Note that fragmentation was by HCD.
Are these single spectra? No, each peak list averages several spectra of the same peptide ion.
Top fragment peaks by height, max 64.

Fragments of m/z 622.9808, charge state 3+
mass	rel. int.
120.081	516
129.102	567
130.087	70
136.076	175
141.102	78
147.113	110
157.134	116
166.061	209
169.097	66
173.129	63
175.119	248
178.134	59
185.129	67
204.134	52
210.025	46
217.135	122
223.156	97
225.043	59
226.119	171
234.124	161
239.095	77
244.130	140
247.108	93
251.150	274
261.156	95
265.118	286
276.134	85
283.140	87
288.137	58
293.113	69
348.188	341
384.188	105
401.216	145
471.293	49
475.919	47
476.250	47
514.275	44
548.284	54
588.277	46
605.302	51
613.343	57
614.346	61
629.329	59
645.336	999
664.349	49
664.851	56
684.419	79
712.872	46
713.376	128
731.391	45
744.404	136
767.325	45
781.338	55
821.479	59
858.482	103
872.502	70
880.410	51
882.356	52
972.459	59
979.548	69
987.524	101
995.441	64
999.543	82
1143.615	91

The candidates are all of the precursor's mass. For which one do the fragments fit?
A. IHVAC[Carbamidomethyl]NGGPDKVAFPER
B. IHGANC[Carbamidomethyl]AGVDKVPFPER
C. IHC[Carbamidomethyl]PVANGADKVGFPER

Option B. Tally of matched b and y ions: 4 for A, 12 for B and 5 for C.

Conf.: 0.99
Interpreted peaks:
F immonium 120.081
y1 175.119
a2 223.156
b2 251.150
y3-NH3 384.188
y3 401.216
y4 548.284
y5 645.336
y6 744.404
b8 781.338
y7 872.502
b9 880.410
y8 987.524
b10 995.441
y10 1143.615